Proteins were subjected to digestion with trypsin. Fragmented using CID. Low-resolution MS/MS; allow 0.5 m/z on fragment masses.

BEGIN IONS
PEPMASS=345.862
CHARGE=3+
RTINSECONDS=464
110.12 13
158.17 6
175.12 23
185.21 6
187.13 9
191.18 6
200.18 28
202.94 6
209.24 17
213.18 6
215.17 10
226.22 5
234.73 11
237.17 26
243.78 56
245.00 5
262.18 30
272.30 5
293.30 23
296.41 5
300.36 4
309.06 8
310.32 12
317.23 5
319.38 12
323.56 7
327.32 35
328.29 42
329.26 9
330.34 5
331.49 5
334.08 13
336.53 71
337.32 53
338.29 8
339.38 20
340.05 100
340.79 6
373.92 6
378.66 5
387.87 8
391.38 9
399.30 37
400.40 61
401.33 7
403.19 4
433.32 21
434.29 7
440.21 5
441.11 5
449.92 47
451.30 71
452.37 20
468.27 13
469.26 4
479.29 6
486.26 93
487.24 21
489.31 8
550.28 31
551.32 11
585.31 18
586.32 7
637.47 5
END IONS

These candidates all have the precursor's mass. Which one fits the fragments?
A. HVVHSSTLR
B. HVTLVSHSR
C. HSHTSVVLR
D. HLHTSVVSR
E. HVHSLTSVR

B; HVTLVSHSR. A count of matched b and y ions gives 5 for A, 18 for B, 6 for C, 7 for D and 8 for E.

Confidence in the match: almost certain, 99%
Peak identities: 175.12 [y1+], 262.18 [y2+], 399.30 [y3+], 200.18 [y3++], 486.26 [y4+], 243.78 [y4++], 585.31 [y5+], 293.30 [y5++], 400.40 [y7++], 449.92 [y8++], 237.17 [b2+], 451.30 [b4+], 226.22 [b4++], 550.28 [b5+], 637.47 [b6+], 319.38 [b6++], 387.87 [b7++], 468.27 [y4-H2O+], 391.38 [y7-H2O++], 433.32 [b4-H2O+], 209.24 [a2+], 310.32 [b6-H2O++ or a3+], 340.05 [precursor-H2O+++], 110.12 [H immonium], 434.29 [b4-H2O+ M+1], 452.37 [b4+ M+1], 487.24 [y4+ M+1], 551.32 [b5+ M+1], 586.32 [y5+ M+1]